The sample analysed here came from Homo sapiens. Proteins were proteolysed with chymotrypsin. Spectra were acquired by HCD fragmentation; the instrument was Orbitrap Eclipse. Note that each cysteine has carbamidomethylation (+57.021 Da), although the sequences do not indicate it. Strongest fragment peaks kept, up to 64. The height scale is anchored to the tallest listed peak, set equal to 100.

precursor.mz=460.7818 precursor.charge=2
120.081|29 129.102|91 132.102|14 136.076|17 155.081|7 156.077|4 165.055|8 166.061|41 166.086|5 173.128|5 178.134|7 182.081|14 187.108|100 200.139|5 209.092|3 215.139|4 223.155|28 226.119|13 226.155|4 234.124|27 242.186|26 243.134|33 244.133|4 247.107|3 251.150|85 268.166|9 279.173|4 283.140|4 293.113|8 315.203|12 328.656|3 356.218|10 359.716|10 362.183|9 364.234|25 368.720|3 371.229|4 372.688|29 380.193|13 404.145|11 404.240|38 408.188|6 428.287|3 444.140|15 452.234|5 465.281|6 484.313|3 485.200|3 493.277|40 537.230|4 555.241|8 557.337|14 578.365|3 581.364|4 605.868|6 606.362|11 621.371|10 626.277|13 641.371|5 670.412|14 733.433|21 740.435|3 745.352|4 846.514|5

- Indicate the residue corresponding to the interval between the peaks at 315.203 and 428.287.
  A residue mass of 113.084, that of leucine or isoleucine (L/I), matches the observed gap of 113.084.

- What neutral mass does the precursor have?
  Using (m/z − 1.00728) × 2, the mass is 919.549 Da.

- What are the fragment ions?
  y2 +PA (187.108), y3 +K (315.203), y4 +I (428.287), y6 +LE (670.412), y7^2 +H (404.240), b2 +IH (251.150), b3 +L (364.234), b4 +E (493.277), b5 +I (606.362), a2 (223.155), a4 (465.281), a5 (578.365), internal LEI (356.218), internal HLE-H2O (362.183), internal EIK (371.229), internal HLE (380.193), internal LEIK (484.313)

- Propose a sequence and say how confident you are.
  1. IHLEIKPA | high, 90%
2. HLEIKPAI | very low, 5%

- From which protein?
  Dual specificity mitogen-activated protein kinase kinase 1 (MAP2K1, Q02750), residues 99 to 106; the same sequence is also encoded elsewhere (other genes: 1).

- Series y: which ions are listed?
  y2, y3, y4, y6 and y7.

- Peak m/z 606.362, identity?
  The ion b5 gives the peak at m/z 606.362; it corresponds to the first 5 residues (IHLEI), charge 1+.

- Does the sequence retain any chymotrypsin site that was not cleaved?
  Count: 1. Location: after L3.